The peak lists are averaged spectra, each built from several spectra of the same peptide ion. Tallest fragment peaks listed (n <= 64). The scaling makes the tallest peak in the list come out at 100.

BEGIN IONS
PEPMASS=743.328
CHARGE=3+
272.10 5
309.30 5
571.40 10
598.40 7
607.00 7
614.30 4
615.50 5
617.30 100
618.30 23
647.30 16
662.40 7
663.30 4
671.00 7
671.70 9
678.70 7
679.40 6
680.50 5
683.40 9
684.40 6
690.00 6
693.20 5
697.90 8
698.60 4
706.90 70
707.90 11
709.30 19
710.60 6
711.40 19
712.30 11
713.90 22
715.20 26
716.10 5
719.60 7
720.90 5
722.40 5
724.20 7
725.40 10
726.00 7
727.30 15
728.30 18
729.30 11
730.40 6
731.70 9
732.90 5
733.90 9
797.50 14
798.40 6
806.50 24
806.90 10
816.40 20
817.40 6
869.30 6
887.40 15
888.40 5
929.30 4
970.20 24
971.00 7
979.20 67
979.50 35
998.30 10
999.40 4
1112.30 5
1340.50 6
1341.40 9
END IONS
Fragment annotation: y5+ (617.30); y5++ (309.30); y7+ +AQ (816.40); y8+ +A (887.40); y18++ (979.20); b3+ +DGV (272.10); b7+ (683.40); b9+ +DA (869.30); b10+ +E (998.30); b11+ +N (1112.30); b13+ +TQ (1341.40); b14++ +A (706.90); b16++ +AQ (806.50); y6-H2O+ (727.30); y6-NH3+ (728.30); b12-H2O++ (598.40); b13-H2O++ (662.40); b14-H2O++ (697.90); b16-H2O++ (797.50); y5+ M+1 (618.30); y6-NH3+ M+1 (729.30); y7+ M+1 (817.40); y8+ M+1 (888.40); b10+ M+1 (999.40)
First choice: DGVPDAQDAENTQAAQPEESR
Estimated confidence: probable, 90%
Chemical formula: C88H138N28O40
Matched intensity: 55%
Backbone bonds with an ion: 8 of 20
Organism: Rattus norvegicus

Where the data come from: Species sampled: Rattus norvegicus. The fragmentation method was CID. MS2 resolution: low (0.5 m/z tolerance).